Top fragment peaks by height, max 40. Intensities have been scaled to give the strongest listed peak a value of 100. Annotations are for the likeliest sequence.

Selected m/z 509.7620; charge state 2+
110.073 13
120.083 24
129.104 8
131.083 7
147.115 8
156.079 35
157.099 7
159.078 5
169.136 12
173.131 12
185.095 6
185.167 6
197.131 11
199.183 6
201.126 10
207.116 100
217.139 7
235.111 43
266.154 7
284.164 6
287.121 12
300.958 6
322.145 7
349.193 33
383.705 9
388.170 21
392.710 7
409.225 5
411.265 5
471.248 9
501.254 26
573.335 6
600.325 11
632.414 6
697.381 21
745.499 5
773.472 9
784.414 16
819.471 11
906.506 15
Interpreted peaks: 110.073 [immonium H], 120.083 [immonium F], 156.079 [y1], 157.099 [int SP-CO], 169.136 [int PV-CO], 185.095 [int SP], 197.131 [int PV], 207.116 [a2], 235.111 [b2], 266.154 [int SPV-H2O], 284.164 [int SPV], 287.121 [y2], 322.145 [b3], 349.193 [y6 2+], 383.705 [y7-H2O 2+], 388.170 [y3], 392.710 [y7 2+], 411.265 [int PVIT], 501.254 [y4], 600.325 [y5], 697.381 [y6], 784.414 [y7]
Best candidate: SFSPVITMH (99%)
Mods: none; Molecular formula: C46H71N11O13S; Explained intensity: 75%; Species: Carnobacterium maltaromaticum

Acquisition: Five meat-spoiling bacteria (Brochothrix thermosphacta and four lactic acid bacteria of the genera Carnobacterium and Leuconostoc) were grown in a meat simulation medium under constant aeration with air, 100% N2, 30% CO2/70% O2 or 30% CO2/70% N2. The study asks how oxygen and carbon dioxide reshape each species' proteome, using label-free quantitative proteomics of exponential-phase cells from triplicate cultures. Sample conditions: material: bacterial cells; medium: meat simulation medium; time: exponential growth phase. The sample was digested using trypsin. Mass spectrometer Q Exactive HF-X, fragmentation HCD.